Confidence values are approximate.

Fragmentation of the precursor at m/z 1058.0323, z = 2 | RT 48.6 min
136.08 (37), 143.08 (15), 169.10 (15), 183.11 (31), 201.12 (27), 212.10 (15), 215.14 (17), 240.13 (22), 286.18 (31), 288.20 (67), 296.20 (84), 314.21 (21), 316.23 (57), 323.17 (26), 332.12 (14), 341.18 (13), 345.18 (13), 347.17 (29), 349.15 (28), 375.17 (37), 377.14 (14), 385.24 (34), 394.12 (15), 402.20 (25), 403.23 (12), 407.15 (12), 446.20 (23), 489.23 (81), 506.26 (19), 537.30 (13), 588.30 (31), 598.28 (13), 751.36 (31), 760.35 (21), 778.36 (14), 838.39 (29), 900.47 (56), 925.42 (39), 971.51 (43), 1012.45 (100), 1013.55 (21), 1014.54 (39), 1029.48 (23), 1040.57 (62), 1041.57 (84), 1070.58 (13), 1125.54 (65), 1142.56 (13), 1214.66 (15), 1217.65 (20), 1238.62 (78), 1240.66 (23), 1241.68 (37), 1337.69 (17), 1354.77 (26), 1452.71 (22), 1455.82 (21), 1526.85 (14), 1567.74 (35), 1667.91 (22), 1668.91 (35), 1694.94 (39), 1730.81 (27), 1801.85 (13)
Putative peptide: unknown

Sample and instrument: Taxonomy: Prevotella intermedia ATCC 25611 = DSM 20706. Conditions of this sample: strain: ATCC 25611. The digesting enzyme was trypsin. Which instrument? Orbitrap Fusion Lumos.